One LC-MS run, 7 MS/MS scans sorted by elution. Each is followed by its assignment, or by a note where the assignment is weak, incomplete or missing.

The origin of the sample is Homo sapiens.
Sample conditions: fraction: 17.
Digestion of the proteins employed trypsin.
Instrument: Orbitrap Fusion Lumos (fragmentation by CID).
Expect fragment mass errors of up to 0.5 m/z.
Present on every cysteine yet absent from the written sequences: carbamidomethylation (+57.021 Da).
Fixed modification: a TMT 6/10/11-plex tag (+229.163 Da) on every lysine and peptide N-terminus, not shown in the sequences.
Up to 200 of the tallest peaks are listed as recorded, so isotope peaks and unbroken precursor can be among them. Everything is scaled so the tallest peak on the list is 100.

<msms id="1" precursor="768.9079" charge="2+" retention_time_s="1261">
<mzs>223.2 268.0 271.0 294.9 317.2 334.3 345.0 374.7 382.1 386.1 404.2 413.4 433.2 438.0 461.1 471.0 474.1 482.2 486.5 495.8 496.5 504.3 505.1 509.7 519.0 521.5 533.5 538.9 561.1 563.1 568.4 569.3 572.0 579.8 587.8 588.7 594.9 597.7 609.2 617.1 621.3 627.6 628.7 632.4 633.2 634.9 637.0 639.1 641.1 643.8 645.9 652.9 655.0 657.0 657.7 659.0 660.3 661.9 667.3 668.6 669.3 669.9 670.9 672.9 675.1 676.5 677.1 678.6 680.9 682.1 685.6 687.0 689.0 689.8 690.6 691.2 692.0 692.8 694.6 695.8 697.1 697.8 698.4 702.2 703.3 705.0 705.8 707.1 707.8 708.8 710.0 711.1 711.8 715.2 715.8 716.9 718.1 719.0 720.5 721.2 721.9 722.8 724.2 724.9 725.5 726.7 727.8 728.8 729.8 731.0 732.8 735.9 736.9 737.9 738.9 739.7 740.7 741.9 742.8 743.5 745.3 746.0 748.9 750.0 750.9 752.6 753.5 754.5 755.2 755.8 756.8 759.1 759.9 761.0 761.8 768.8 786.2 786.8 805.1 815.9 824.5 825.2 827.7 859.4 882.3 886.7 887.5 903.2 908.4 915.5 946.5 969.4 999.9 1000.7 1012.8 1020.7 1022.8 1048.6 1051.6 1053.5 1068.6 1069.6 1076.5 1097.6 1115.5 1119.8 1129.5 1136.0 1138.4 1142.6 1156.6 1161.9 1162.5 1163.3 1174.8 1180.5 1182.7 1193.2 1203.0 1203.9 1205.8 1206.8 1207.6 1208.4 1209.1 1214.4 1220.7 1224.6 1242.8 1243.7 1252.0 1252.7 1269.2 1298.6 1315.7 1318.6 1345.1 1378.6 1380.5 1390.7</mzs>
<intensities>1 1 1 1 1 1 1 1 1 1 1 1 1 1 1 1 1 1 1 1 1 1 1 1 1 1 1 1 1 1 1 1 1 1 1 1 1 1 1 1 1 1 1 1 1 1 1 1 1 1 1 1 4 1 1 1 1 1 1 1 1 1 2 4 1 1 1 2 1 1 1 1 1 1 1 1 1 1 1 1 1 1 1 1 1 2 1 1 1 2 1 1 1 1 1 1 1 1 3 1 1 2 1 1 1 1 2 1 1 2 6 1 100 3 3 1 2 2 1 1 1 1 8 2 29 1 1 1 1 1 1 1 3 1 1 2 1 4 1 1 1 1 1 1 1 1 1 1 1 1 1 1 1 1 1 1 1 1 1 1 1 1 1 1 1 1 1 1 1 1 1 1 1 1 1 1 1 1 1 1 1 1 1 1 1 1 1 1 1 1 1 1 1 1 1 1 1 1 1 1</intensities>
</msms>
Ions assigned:
mz,ion
678.6,y4
759.9,precursor-18^2+
Top hit: SSGPPGM[Oxidation]SSQK (0.60); something unlisted (0.40)

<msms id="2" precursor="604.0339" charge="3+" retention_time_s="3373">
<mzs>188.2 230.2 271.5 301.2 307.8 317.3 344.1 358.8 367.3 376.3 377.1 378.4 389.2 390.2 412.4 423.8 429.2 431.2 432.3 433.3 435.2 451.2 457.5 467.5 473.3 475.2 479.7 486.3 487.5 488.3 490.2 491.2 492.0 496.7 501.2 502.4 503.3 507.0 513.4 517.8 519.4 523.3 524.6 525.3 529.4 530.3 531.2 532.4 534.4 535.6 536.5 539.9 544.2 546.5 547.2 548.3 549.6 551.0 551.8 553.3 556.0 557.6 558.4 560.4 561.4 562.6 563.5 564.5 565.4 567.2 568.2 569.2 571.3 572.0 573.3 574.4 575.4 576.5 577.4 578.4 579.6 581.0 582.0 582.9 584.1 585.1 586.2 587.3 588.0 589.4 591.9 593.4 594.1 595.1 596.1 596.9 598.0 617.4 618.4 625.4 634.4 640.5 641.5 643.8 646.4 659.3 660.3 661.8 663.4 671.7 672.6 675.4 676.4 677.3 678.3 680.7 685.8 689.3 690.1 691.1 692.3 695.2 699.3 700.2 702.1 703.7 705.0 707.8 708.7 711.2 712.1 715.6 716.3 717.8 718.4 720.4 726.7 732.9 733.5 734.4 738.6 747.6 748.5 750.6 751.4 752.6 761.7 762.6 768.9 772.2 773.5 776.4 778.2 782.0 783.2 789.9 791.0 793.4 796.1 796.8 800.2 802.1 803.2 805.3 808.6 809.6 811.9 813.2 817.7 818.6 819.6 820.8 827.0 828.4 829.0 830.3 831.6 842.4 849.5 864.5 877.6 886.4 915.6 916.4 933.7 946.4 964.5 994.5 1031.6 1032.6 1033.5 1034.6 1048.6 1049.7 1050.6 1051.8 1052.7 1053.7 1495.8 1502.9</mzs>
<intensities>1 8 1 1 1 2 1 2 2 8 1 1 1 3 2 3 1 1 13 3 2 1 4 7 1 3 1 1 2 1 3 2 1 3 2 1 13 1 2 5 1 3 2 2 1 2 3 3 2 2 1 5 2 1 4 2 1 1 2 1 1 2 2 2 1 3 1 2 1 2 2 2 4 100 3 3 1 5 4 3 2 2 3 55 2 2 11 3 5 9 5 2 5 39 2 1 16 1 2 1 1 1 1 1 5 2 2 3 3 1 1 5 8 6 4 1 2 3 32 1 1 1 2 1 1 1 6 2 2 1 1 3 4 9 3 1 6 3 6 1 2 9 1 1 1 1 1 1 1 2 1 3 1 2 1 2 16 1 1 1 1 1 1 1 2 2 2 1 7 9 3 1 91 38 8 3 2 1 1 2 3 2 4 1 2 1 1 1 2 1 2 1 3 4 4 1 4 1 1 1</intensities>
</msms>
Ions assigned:
mz,ion
376.3,y1
733.5,y2
933.7,y4
574.4,y6^2+
646.4,y8^2+
690.1,y9^2+
747.6,y10^2+
432.3,b2
663.4,b5
776.4,b6
877.6,b7
717.8,b10^2+
715.6,y2-18
589.4,b4-17
598.0,precursor-18^3+
377.1,y1 isotope
433.3,b2 isotope
734.4,y2 isotope
Top hit: SDSSGLTSLKK (0.99)

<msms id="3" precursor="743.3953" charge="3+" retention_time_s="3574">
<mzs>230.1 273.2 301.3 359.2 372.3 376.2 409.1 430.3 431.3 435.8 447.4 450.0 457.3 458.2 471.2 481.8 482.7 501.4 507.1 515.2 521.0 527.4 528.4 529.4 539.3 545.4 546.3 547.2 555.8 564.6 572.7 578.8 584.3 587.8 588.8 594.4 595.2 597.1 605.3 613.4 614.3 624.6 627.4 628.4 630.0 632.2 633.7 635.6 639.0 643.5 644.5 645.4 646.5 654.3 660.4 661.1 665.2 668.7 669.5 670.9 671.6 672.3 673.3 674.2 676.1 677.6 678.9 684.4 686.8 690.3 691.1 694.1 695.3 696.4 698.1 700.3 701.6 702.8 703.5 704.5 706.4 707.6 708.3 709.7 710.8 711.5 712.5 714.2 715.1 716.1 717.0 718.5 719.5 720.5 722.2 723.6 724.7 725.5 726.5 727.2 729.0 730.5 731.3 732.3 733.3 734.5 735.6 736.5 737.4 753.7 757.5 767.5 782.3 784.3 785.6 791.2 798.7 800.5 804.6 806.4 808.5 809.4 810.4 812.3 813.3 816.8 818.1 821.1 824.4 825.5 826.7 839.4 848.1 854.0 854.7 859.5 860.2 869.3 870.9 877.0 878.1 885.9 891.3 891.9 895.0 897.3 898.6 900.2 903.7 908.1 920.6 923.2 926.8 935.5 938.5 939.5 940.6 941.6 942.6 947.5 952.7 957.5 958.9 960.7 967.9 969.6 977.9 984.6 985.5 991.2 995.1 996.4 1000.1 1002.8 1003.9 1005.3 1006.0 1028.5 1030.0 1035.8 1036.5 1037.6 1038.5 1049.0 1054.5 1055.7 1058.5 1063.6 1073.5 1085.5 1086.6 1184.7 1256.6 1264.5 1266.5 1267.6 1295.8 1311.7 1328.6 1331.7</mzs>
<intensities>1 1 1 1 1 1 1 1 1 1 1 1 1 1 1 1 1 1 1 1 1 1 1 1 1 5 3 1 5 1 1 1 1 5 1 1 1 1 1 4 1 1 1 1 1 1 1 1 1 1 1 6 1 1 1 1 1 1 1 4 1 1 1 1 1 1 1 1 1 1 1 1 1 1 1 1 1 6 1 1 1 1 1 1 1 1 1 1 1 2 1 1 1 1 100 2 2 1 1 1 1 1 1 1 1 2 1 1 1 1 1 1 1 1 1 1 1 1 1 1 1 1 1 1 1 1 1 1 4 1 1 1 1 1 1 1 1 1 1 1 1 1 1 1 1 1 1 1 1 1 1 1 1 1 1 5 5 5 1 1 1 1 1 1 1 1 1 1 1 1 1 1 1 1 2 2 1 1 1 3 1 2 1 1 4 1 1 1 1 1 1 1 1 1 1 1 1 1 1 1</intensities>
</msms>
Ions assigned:
mz,ion
824.4,y5
939.5,y6
1054.5,y7
587.8,b6^2+
645.4,b7^2+
702.8,b8^2+
825.5,y5 isotope
1055.7,y7 isotope
Top hit: EVM[Oxidation]KPDDDETFAK (0.90)

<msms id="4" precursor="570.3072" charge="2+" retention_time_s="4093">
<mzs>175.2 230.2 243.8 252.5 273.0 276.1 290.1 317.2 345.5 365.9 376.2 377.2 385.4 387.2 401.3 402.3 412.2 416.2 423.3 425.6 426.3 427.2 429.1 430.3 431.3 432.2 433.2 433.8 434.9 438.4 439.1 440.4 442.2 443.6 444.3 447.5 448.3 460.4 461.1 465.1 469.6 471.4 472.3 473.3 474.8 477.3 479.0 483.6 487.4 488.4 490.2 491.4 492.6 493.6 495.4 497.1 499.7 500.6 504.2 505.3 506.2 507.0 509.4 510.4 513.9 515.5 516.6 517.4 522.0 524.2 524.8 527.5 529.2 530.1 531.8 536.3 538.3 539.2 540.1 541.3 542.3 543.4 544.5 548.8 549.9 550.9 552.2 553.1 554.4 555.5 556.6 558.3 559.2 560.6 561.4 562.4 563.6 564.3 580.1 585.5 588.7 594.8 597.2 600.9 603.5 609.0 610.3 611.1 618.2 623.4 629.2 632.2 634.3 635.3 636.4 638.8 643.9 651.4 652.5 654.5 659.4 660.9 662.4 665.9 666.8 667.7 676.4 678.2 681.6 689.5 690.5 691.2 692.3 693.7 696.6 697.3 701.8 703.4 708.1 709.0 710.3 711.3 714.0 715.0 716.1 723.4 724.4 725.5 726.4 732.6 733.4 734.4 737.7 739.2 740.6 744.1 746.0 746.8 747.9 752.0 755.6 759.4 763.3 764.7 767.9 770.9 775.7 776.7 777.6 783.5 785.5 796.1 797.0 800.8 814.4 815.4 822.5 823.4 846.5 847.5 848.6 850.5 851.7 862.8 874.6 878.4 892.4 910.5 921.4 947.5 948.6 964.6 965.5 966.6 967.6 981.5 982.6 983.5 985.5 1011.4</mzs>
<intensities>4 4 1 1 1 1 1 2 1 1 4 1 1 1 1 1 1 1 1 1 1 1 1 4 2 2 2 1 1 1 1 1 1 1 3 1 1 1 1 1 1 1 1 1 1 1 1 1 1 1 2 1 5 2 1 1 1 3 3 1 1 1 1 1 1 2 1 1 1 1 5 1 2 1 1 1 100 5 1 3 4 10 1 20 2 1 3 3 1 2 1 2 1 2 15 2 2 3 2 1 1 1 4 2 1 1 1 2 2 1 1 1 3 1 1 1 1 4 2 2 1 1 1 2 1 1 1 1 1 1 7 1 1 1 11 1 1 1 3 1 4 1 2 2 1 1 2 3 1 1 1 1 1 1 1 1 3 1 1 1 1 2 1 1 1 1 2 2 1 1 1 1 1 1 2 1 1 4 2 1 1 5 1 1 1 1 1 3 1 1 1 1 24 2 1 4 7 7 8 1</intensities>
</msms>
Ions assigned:
mz,ion
175.2,y1
597.2,y4
710.3,y5
823.4,y6
430.3,b2
543.4,b3
690.5,b4
850.5,b5
965.5,b6
433.2,y3-17
515.5,a3
561.4,precursor-18^2+
544.5,b3 isotope
711.3,y5 isotope
966.6,b6 isotope
Top hit: SLLFCDR (0.99)

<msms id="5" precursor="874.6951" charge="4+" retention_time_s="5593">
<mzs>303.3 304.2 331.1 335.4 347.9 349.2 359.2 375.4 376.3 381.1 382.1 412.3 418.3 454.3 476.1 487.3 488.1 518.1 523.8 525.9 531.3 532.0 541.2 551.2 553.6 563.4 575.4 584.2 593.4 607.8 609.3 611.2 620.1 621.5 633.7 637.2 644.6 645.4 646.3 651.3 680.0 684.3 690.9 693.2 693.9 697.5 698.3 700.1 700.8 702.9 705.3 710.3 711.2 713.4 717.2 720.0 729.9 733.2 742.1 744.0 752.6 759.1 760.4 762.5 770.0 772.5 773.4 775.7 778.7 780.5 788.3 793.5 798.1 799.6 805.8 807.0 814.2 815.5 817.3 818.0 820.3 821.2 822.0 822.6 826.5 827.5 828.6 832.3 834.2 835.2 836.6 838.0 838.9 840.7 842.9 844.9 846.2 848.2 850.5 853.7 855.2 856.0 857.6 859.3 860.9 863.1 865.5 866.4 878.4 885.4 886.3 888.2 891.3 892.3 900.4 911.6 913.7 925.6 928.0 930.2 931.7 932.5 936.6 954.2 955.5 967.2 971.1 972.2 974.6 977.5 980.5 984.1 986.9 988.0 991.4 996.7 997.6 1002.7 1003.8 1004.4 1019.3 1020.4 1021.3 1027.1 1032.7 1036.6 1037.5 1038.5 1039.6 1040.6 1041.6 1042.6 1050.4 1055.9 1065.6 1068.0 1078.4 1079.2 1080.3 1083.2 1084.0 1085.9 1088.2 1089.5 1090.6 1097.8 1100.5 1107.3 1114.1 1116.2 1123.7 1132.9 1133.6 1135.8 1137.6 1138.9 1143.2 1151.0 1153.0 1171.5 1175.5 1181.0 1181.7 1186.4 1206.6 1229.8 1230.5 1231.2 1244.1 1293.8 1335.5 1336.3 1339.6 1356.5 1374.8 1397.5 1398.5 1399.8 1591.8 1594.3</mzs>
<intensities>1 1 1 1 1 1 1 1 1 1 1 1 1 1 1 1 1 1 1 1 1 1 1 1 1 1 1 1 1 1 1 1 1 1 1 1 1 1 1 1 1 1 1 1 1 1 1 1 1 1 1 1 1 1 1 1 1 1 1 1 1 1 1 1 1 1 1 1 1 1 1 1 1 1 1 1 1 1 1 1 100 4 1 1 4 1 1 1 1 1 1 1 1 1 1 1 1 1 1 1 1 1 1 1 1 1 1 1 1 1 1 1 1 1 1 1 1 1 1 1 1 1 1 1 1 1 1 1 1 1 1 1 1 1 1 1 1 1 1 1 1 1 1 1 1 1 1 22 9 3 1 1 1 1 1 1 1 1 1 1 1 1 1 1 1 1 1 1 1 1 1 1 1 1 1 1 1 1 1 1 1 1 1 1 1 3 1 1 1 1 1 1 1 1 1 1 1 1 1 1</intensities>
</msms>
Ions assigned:
mz,ion
1229.8,y19^2+
820.3,y19^3+
826.5,b6
1038.5,b8
827.5,b6 isotope
Top hit: EGAPIEPDPPVSHWKPEAVQYYEDGAR (0.60); something unlisted (0.40)

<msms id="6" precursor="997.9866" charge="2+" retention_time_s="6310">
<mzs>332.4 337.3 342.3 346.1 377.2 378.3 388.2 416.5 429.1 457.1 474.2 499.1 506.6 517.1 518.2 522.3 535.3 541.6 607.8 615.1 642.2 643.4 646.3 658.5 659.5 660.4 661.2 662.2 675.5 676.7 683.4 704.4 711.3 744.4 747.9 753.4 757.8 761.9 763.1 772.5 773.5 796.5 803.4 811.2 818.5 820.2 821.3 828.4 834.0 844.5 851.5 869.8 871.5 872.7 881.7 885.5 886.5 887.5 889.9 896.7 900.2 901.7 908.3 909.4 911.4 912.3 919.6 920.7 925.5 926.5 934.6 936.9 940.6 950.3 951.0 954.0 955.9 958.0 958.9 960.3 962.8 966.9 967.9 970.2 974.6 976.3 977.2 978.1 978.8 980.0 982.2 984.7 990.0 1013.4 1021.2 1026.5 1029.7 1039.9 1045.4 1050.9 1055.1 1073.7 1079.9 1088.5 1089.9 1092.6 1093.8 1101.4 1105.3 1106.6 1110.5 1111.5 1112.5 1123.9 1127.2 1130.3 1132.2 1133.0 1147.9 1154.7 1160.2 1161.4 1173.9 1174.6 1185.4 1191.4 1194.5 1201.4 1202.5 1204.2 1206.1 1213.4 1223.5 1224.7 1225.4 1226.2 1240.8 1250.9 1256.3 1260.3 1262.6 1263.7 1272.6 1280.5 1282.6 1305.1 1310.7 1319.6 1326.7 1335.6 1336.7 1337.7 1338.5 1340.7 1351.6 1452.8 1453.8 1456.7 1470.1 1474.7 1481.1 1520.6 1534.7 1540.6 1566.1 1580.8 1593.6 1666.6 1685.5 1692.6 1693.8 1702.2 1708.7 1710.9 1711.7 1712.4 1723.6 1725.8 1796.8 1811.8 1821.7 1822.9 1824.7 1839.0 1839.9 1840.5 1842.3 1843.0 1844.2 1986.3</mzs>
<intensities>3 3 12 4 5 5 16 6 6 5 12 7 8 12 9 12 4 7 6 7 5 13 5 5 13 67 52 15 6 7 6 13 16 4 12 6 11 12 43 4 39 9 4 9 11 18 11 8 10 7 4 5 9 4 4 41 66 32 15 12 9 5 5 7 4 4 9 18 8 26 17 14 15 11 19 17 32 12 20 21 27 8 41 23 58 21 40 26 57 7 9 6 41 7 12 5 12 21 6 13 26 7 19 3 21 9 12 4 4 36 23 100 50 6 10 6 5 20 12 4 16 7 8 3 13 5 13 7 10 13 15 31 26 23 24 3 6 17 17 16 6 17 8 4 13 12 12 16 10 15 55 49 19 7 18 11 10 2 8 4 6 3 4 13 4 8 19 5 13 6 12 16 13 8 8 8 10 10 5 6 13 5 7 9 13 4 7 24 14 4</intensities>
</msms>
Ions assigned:
mz,ion
659.5,y5
772.5,y6
885.5,y7
1335.6,y11
1708.7,y14
660.4,b4
908.3,b6
1110.5,b8
1223.5,b9
1336.7,b10
1092.6,b8-18
388.2,a2
1224.7,b9 isotope
1337.7,b10 isotope
Top hit: GEEDTFSDLIWSNPR (0.90)

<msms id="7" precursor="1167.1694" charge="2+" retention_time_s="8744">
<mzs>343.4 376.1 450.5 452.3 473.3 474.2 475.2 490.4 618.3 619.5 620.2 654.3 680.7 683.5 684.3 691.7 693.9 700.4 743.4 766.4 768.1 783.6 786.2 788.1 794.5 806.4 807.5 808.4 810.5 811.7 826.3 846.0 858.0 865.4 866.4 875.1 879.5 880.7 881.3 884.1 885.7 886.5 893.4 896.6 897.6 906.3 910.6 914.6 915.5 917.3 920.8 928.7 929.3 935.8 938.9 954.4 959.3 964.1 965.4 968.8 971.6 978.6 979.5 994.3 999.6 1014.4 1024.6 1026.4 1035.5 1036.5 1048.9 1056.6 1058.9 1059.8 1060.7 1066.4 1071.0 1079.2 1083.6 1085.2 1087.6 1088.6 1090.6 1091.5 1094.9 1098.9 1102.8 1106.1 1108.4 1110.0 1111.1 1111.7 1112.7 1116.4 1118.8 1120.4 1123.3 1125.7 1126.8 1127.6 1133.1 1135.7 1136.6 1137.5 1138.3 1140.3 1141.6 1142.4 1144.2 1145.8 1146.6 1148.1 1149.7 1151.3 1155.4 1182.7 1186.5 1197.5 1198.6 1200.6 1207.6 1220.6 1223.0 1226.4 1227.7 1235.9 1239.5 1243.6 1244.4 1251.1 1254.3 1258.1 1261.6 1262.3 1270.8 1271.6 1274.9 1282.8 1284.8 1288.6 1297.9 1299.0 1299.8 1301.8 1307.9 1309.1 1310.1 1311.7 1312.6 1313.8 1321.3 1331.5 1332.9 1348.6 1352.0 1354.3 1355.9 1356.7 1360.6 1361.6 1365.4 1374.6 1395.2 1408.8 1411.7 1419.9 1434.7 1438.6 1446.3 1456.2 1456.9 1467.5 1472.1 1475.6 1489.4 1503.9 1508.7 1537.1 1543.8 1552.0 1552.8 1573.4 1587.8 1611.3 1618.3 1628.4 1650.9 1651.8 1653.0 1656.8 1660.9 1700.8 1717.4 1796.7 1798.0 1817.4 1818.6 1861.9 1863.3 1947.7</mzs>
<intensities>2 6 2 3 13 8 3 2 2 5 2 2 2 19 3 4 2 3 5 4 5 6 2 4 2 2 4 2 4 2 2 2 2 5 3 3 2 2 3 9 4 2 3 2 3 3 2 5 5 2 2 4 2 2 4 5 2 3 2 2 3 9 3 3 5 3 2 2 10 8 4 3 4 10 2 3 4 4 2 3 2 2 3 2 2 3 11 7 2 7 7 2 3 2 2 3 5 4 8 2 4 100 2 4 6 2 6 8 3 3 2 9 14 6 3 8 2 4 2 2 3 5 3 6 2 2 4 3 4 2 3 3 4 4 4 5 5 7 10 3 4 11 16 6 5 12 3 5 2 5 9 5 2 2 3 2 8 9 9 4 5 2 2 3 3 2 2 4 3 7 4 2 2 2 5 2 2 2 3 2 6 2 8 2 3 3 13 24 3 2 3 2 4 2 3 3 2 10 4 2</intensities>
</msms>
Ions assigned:
mz,ion
473.3,y2
683.5,y4
896.6,y6
1059.8,y7
1299.0,y10
1355.9,y11
490.4,b2
619.5,b3
766.4,b4
865.4,b5
978.6,b6
1035.5,b7
1274.9,b10
1552.0,b12
1650.9,b13
684.3,y4 isotope
866.4,b5 isotope
979.5,b6 isotope
1036.5,b7 isotope
1060.7,y7 isotope
Top hit: LFEM[Oxidation]VLGPAAYNVPLPK (0.90)